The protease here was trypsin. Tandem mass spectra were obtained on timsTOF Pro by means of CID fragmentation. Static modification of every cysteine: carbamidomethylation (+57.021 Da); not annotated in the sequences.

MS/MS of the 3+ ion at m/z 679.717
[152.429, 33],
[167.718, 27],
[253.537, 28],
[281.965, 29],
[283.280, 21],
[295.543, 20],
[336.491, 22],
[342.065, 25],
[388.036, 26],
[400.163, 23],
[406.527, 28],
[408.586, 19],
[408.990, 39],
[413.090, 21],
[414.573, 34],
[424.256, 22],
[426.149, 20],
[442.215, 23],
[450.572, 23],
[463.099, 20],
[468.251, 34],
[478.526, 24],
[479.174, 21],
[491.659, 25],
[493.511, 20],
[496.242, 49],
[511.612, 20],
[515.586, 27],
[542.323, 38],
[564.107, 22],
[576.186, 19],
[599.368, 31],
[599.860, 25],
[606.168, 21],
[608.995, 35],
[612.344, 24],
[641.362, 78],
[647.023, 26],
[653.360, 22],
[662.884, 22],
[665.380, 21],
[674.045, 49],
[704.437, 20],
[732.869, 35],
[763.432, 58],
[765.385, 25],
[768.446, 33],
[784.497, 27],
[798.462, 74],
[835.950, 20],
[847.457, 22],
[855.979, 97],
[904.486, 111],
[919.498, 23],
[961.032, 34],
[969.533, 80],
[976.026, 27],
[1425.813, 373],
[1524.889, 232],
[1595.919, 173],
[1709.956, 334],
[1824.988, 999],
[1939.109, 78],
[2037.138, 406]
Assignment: VLDNAVTQIRP[Oxidation]LQQQGIK
Match probability: 30%
Observed mass: 2036.129 Da
Labelled peaks:
ion	m/z
b_5-NH3	496.24
y_9++	542.32
b_6	612.34
y_11++	662.88
prec-NH3+++	674.05
y_14++	798.46
y_16-NH3++	904.49
y_17-NH3++	961.03
y_17++	969.53
y_12	1425.81
y_13	1524.89
y_14	1595.92
y_15	1709.96
y_16	1824.99
prec	2037.14